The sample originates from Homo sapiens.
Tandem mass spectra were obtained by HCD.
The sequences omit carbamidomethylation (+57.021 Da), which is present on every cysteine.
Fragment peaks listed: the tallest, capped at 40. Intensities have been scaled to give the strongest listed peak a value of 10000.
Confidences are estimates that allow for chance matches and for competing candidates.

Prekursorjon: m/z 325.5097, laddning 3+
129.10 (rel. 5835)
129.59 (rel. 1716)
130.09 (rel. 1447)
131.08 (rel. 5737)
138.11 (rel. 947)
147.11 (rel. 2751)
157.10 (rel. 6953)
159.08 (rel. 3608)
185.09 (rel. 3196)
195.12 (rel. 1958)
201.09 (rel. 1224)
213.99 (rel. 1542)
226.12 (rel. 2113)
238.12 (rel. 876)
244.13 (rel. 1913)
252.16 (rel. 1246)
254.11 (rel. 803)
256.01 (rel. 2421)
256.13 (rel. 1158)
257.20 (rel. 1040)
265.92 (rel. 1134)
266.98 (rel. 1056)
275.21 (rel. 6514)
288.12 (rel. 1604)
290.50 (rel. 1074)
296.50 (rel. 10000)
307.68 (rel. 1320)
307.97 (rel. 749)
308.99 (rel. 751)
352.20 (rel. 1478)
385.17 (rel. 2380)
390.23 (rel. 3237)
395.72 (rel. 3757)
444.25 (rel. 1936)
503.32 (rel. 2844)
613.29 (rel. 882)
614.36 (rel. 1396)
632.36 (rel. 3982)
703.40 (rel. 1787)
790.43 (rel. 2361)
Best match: SPSAELDKK
Estimated confidence: very strong
Elemental formula: C41H71N11O16
Intensity explained: 87%
Backbone bonds with an ion: 8 of 8
Source protein: Polyhomeotic-like protein 1 (PHC1, P78364)
Protein positions: 786-794
Protein's organism: Homo sapiens
Order taken from the database: none
Fragment matches: 129.10: y1-H2O; 129.59: y2-NH3++; 130.09: y1-NH3; 131.08: int SA-CO; 138.11: y2++; 147.11: y1; 157.10: a2; 159.08: int SA; 185.09: b2; 201.09: int AE; 238.12: int PSA-H2O; 244.13: a3; 252.16: y4++; 254.11: b3-H2O; 256.13: int PSA; 257.20: y2-H2O; 275.21: y2; 288.12: int SAE; 296.50: y8+++; 307.68: y5-H2O++; 352.20: y6++; 385.17: int PSAE; 390.23: y3; 395.72: y7++; 444.25: y8++; 503.32: y4; 613.29: int PSAELD; 614.36: y5-H2O; 632.36: y5; 703.40: y6; 790.43: y7